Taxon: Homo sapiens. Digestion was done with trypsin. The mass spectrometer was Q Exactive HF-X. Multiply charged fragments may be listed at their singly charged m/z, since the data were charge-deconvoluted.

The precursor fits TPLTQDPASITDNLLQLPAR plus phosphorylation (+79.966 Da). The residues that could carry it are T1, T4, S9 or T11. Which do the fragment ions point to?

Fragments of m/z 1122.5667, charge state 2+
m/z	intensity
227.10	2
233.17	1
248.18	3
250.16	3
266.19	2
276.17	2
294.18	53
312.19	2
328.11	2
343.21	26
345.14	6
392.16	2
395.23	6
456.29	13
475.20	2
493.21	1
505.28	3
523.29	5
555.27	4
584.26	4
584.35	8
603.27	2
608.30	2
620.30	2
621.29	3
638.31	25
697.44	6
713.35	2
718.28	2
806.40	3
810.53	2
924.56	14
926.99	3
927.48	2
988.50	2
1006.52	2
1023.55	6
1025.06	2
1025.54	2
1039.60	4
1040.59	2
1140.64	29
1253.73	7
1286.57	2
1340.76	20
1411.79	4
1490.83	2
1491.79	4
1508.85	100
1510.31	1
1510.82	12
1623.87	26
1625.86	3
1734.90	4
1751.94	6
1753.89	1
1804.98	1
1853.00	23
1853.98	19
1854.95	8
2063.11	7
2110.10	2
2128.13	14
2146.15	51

Localization to T1 is in line with y17^2 at 926.99, y17 at 1853.00 and y19 at 2063.11; localization to T4 is not. Ion(s) y14 at 1508.85, y15 at 1623.87 and y17 at 1853.00: match for T1, no match for S9. y10 at 1140.64, y14 at 1508.85 and y15 at 1623.87: consistent with T1, not with T11. The modification is on T1: T(+79.97)PLTQDPASITDNLLQLPAR.

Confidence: 0.99
Explained peaks:
294.18: b3-H3PO4
312.19: int(PLT)
343.21: y3
345.14: int(TQD)
392.16: b3
395.23: b4-H3PO4
456.29: y4
475.20: b4-H2O
493.21: b4
523.29: b5-H3PO4
584.35: y5
638.31: b6-H3PO4
697.44: y6
718.28: b6-H2O
806.40: b8-H3PO4
810.53: y7
924.56: y8
926.99: y17^2
1006.52: b10-H3PO4
1023.55: y19-NH3^2
1039.60: y9
1140.64: y10
1253.73: y11
1340.76: y12
1411.79: y13
1490.83: y14-H2O
1508.85: y14
1623.87: y15
1734.90: y16-NH3
1751.94: y16
1853.00: y17
2063.11: y19